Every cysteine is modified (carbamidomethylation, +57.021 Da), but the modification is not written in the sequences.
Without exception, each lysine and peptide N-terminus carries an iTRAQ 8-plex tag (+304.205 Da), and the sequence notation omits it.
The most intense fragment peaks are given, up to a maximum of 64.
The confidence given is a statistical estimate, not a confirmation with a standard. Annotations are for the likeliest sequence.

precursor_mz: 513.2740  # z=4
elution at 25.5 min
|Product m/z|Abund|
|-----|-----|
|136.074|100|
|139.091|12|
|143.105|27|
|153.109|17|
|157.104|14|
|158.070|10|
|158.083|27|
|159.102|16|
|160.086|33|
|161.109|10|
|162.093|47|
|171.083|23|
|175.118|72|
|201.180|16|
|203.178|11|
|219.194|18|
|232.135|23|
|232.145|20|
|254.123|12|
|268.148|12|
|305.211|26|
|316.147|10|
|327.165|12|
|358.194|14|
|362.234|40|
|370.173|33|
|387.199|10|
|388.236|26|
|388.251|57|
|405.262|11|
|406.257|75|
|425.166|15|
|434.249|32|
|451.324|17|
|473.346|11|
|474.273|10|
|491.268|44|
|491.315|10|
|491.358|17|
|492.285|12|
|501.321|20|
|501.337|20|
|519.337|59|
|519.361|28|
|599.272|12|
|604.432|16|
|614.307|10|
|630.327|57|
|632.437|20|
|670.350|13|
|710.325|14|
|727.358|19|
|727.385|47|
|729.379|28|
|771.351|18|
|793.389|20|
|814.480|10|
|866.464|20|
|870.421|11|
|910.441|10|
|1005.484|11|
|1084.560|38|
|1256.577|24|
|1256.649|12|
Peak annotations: 175.118 -> y1; 387.199 -> y3; 630.327 -> y6; 727.385 -> y7; 1084.560 -> y10; 406.257 -> b1; 519.337 -> b2; 632.437 -> b3; 370.173 -> y3-NH3; 866.464 -> y8-NH3; 501.337 -> b2-H2O; 491.358 -> a2; 604.432 -> a3; 136.074 -> immonium Y; 305.211 -> intact tag
Possible sequences:
1. TIIYGNSNRPSGVPDR	very high
Mods: only the fixed ones
Elemental formula: C81[13C]7H144N27[15N]O28
Calculated monoisotopic mass: 2049.0910 Da
Precursor mass error: -11.7 ppm

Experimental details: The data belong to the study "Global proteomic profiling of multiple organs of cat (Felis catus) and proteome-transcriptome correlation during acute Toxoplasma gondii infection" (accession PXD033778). The sample was obtained from Felis catus. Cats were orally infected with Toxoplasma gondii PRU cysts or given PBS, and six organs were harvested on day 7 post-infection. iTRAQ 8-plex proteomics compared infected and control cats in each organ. Recorded for this sample: time: 7 days post-infection. The sample was digested using trypsin. Spectra from TripleTOF 5600.